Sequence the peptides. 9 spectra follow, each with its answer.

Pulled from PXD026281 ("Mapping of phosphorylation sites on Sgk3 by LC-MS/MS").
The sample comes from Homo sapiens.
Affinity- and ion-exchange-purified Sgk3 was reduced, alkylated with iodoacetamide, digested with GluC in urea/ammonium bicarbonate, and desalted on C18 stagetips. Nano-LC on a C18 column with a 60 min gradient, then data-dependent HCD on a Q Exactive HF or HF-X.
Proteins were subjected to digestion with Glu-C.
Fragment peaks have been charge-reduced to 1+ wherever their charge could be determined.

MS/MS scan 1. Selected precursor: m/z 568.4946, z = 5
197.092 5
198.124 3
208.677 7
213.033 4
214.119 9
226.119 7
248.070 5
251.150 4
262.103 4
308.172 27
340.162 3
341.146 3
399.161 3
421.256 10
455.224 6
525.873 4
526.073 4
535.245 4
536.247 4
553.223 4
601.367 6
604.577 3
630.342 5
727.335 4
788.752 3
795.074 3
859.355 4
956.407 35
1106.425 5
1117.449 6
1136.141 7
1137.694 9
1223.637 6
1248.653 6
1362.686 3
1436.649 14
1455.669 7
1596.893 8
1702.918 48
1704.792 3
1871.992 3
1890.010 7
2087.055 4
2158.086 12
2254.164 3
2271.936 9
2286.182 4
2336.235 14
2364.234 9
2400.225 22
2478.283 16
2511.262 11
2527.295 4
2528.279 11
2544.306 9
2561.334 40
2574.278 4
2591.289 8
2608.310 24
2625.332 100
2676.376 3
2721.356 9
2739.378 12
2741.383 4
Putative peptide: VNPQNKAARLQISM(+15.99)C(+57.02)QKKAKEHNE (0.90)
Protein match: Peptidyl-prolyl cis-trans isomerase FKBP5 (FKBP5, Q13451)
Protein positions: 380-403
Peak assignments:
b2-NH3 197.09
b2 214.12
y2 262.10
NPQ internal 340.16
y3 399.16
y22⁵⁺ 525.87
y22⁵⁺ iso1 526.07
b5-NH3 536.25
y6 727.34
y17 2087.06
y18 2158.09
y19 2286.18
y20-CH4SO 2336.24
y20 2400.23
y21-NH3 2511.26
y21 2528.28
y22-CH4SO 2561.33
y22-NH3 2608.31
y22 2625.33
y23-H2O 2721.36
y23 2739.38

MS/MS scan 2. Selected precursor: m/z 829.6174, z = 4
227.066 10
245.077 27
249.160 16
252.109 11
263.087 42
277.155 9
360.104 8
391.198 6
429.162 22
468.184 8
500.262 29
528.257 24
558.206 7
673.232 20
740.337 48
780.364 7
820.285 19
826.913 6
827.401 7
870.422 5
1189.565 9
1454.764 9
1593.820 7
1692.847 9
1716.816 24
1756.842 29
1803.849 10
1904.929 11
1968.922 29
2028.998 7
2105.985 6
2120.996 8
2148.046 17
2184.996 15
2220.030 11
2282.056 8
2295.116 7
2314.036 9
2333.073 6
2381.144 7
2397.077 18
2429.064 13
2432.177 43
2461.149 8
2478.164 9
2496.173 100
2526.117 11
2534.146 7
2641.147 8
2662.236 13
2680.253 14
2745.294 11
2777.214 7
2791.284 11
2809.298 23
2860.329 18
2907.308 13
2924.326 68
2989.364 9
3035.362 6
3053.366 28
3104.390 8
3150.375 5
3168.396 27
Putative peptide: LYNHPDVRAFLQM(+15.99)DSPKHQSDPSEDEDE (0.99)
Protein match: Serine/threonine-protein kinase Sgk3 (SGK3, Q96BR1)
Protein positions: 107-134
Peak assignments:
y2-H2O 245.08
a2 249.16
NH internal 252.11
y2 263.09
b2 277.16
DED internal 360.10
b3 391.20
DPSE internal 429.16
HQSD internal 468.18
a4 500.26
b4 528.26
PSEDE internal 558.21
PSEDED internal 673.23
b6 740.34
y7 820.29
b12 1454.76
b14 1716.82
b15 1803.85
b17 2029.00
b18-H2O 2148.05
b20 2381.14
b21-CH4SO 2432.18
b21-H2O 2478.16
b21 2496.17
b23-H2O 2662.24
b23 2680.25
b24-CH4SO 2745.29
b24-H2O 2791.28
b24 2809.30
b25-CH4SO 2860.33
b25-NH3 2907.31
b25 2924.33
b26-CH4SO 2989.36
b26-H2O 3035.36
b26 3053.37
b27-CH4SO 3104.39
b27-H2O 3150.38
b27 3168.40

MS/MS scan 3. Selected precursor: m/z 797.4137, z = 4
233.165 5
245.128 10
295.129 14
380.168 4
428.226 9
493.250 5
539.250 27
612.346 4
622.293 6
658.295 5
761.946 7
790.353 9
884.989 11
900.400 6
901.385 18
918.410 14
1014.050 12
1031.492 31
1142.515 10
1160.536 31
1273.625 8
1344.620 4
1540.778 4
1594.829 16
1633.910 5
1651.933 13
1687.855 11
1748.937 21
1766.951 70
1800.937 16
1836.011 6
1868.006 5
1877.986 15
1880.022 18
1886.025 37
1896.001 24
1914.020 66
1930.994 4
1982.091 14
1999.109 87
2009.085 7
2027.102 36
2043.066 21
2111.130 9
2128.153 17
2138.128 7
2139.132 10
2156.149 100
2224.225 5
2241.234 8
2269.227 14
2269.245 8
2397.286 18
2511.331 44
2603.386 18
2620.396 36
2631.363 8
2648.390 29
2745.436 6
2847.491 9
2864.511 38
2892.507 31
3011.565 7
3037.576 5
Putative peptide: LLEKDRQNRLGAKEDFLEIQNHPFFE (0.90)
Protein match: Serine/threonine-protein kinase Sgk3 (SGK3, Q96BR1)
Protein positions: 395-420
Peak assignments:
PF internal 245.13
y2 295.13
QNH internal 380.17
IQNH internal 493.25
y4 539.25
y5-H2O 658.30
b13²⁺ 761.95
y6 790.35
y7-H2O 900.40
y7-NH3 901.39
y7 918.41
b17²⁺ 1014.05
y8 1031.49
y9 1160.54
y10 1273.63
b14-H2O 1633.91
b14 1651.93
b15-H2O 1748.94
b15 1766.95
a16 1886.03
b16-H2O 1896.00
b16 1914.02
a17 1999.11
b17-H2O 2009.09
b17 2027.10
a18 2128.15
b18-H2O 2138.13
b18-NH3 2139.13
b18 2156.15
a19 2241.23
b19 2269.23
b20 2397.29
b21 2511.33
a22 2620.40
b22-NH3 2631.36
b22 2648.39
b23 2745.44
a24 2864.51
b24 2892.51

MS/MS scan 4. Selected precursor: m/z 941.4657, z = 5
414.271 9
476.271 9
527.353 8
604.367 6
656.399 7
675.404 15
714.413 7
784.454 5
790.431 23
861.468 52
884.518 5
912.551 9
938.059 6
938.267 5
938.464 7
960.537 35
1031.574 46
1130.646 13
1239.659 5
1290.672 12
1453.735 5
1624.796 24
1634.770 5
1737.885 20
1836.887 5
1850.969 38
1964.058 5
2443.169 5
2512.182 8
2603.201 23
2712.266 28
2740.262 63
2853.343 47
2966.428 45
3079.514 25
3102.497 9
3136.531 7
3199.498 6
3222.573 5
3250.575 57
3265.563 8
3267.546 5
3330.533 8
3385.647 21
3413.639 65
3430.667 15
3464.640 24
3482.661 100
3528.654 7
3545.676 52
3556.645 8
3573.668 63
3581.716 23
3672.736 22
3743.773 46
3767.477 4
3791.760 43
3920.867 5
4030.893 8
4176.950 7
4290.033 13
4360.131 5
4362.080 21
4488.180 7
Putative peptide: LTKALEQKPDDAQYYC(+57.02)QRAYC(+57.02)HILLGNYC(+57.02)VAVADAKKSLE (0.99)
Protein match: Protein SGT1 homolog (SUGT1, Q9Y2Z0)
Protein positions: 34-73
Peak assignments:
b4 414.27
y4 476.27
b5 527.35
y5 604.37
b6 656.40
y6 675.40
b7 784.45
y7 790.43
y8 861.47
b8 912.55
parent-NH3⁵⁺ 938.06
parent-NH3⁵⁺ iso1 938.27
parent-NH3⁵⁺ iso2 938.46
y9 960.54
y10 1031.57
y11 1130.65
b11 1239.66
y12 1290.67
y13 1453.74
y15 1624.80
y16 1737.89
b30²⁺ 1836.89
y17 1850.97
y18 1964.06
b20 2443.17
b21 2603.20
a22 2712.27
b22 2740.26
b23 2853.34
b24 2966.43
b25 3079.51
y26 3102.50
b26 3136.53
a27 3222.57
b27 3250.58
y27 3265.56
a28 3385.65
b28 3413.64
y29 3464.64
a29 3545.68
b29-NH3 3556.65
b29 3573.67
b30 3672.74
b31 3743.77
y32 3791.76
y34-NH3 4030.89
y35 4176.95
y36 4290.03

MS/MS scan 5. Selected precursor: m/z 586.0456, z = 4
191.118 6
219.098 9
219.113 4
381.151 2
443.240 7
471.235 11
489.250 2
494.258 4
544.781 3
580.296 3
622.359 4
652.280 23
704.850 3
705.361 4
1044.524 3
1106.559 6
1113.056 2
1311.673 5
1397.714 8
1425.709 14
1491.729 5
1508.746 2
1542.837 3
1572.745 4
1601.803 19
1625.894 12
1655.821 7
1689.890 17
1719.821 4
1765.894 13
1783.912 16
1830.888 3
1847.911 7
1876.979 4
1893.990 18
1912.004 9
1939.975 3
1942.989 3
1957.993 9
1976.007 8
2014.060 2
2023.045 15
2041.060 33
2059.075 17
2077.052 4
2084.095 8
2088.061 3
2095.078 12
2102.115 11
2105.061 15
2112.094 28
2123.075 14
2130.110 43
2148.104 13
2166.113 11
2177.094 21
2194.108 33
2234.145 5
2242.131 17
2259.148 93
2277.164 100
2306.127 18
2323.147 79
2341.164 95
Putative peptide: HNERDRRIYANM(+15.99)FKKFAE (0.99)
Protein match: Peptidyl-prolyl cis-trans isomerase FKBP5 (FKBP5, Q13451)
Protein positions: 401-418
Peak assignments:
y2 219.10
b3 381.15
y4 494.26
y5 622.36
b5 652.28
b11-NH3²⁺ 704.85
b10 1311.67
a11 1397.71
b11 1425.71
b12-CH4SO 1508.75
b12 1572.75
y13-CH4SO 1625.89
b13-CH4SO 1655.82
y13 1689.89
b13 1719.82
b14-CH4SO 1783.91
b14-NH3 1830.89
b14 1847.91
b15-CH4SO 1912.00
b15-H2O 1957.99
b15 1976.01
b16-CH4SO 2059.08
a16 2095.08
b16-H2O 2105.06
b16 2123.08
b17-CH4SO 2130.11
a17 2166.11
b17-NH3 2177.09
b17 2194.11
parent 2341.16

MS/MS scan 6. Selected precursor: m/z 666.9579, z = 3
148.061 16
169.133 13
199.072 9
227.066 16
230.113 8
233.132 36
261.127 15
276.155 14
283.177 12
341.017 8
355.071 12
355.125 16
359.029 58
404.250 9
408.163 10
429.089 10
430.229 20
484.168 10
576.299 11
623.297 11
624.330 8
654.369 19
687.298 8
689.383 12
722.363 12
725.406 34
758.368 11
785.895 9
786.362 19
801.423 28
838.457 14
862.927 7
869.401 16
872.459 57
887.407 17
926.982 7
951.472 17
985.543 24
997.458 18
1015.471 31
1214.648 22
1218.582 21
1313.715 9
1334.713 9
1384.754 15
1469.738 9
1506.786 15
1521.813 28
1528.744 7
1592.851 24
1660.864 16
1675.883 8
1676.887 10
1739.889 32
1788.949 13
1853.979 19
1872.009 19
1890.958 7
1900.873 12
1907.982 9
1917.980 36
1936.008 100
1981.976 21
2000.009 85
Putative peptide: (+42.01)-S(+79.97)DQEAKPSTEDLGDKKE (0.90)
Protein match: Small ubiquitin-related modifier 1 (SUMO1, P63165)
Protein positions: 2-18
Peak assignments:
y1 148.06
b2-H3PO4 227.07
y2 276.16
b3-H3PO4 355.13
y3 404.25
b4-H3PO4 484.17
y5 576.30
y6 689.38
y11 1218.58
y14-H2O 1528.74

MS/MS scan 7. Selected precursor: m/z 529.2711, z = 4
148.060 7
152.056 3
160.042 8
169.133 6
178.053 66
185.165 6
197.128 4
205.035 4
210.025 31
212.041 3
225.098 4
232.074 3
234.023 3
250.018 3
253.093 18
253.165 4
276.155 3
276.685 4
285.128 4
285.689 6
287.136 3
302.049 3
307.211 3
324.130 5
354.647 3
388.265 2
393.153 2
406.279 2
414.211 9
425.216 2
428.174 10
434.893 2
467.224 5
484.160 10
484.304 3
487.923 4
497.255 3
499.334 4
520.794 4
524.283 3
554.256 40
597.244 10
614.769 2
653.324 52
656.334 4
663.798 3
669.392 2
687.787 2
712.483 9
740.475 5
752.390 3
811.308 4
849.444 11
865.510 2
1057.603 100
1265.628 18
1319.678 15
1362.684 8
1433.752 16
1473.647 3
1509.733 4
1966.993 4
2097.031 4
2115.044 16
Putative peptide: DHAC(+57.02)IPIKKSDPVVSYRE (0.99)
Protein match: Elongation factor 2 (EEF2, P13639)
Protein positions: 564-581
Peak assignments:
y1 148.06
a2 225.10
b2 253.09
y2-NH3 287.14
b3 324.13
y3 467.22
b4 484.16
b13³⁺ 487.92
y4 554.26
b5 597.24
y5 653.32
PIKKSD internal 669.39
y6 752.39
y7 849.44
b11 1265.63
b12 1362.68

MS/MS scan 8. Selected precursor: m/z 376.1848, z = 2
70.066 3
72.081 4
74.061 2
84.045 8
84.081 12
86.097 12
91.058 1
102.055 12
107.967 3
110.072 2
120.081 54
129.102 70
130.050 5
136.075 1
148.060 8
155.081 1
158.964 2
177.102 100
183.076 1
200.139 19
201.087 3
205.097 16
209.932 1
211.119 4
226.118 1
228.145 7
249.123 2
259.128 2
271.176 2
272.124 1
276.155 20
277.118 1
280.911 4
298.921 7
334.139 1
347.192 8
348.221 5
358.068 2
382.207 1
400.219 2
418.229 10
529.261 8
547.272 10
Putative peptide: GFEAAKE (0.90)
Protein match: T-complex protein 1 subunit zeta (CCT6A, P40227)
Protein positions: 122-128
Peak assignments:
immonium E-H2O 84.05
immonium K-NH3 84.08
immonium E 102.06
immonium F 120.08
y1-H2O 130.05
y1 148.06
a2 177.10
EA-H2O internal 183.08
AK internal 200.14
EA internal 201.09
b2 205.10
FE-CO internal 249.12
y2-NH3 259.13
AAK internal 271.18
EAA internal 272.12
y2 276.16
FE internal 277.12
b3 334.14
y3 347.19
y4-H2O 400.22
y4 418.23
y5-H2O 529.26
y5 547.27

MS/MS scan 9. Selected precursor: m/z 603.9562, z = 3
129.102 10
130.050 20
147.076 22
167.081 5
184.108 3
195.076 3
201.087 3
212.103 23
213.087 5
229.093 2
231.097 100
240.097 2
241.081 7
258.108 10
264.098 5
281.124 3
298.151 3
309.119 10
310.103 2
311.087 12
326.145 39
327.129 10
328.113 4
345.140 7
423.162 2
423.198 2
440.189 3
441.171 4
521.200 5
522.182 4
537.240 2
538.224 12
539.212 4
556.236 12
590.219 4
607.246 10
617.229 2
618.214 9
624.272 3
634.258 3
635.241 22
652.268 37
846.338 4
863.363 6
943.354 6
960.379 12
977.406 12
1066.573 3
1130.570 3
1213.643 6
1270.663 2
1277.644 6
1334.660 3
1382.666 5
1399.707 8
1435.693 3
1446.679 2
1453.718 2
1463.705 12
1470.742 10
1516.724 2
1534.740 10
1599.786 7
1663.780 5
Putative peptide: NM(+15.99)KRKQNDVFGEAEQ (0.90)
Protein match: Rab GDP dissociation inhibitor alpha (GDI1, P31150)
Protein positions: 433-447
Peak assignments:
y1-NH3 130.05
y1 147.08
y2-H2O 258.11
b9-CH4SO 1066.57
b9 1130.57
b10-CH4SO 1213.64
b11-CH4SO 1270.66
b10 1277.64
b11 1334.66
b12-CH4SO 1399.71
b12-NH3 1446.68
b12 1463.71
b13-CH4SO 1470.74
b13-H2O 1516.72
b13 1534.74
b14-CH4SO 1599.79
b14 1663.78